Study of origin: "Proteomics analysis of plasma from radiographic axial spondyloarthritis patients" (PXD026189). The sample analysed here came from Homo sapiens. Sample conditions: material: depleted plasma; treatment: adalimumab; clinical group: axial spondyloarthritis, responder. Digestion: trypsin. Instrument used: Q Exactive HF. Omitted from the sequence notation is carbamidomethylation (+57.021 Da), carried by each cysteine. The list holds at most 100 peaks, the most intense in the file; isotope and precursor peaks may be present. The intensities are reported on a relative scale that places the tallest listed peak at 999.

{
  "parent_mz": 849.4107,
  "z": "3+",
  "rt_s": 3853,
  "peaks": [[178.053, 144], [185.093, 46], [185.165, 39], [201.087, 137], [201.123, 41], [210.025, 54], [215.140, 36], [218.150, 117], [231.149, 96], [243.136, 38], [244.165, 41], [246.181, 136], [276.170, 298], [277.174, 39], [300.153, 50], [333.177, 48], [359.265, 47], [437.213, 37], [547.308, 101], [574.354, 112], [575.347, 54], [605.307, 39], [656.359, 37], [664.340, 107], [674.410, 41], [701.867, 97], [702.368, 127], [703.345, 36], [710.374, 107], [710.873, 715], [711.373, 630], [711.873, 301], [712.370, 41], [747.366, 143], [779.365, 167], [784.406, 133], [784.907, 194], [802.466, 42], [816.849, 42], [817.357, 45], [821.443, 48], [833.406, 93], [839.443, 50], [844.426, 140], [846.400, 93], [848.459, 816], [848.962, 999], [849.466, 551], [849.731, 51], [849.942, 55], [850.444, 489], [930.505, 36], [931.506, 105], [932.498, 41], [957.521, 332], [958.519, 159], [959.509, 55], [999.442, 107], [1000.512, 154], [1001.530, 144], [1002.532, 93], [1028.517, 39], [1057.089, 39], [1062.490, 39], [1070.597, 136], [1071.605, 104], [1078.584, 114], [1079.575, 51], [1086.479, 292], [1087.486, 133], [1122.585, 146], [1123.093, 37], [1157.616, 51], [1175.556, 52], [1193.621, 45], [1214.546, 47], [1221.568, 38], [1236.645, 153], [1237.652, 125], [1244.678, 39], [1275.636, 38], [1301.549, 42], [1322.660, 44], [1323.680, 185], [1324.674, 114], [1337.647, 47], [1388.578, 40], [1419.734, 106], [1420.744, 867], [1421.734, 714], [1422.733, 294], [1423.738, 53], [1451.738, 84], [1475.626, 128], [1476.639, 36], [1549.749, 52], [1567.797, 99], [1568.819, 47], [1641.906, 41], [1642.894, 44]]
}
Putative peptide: GMTRPLSTLISSSQSCQ(deam)YTLDAK at M+1
Reliability: fairly confident
Mods: deamidation on Q17 | Explained intensity: 21% | Cleavages seen: 13 of 22 | Protein's organism: Homo sapiens | Neutral mass: 2545.210 Da (M+1 peak) | Order taken from the database: G1-L6, S7-T8, C16-Q17, T19-L20, A22-K23
Fragment ions:
  201.123 y2-17
  218.150 y2
  300.153 internal LDA
  333.177 y3
  547.308 y5
  656.359 b6
  710.374 y6
  711.373 y6+i
  712.370 y6+2i
  844.426 b8
  957.521 b9
  958.519 b9+i
  999.442 y8
  1070.597 b10
  1071.605 b10+i
  1086.479 y9
  1087.486 y9+i
  1157.616 b11
  1214.546 y10
  1244.678 b12
  1301.549 y11
  1388.578 y12
  1475.626 y13
  1476.639 y13+i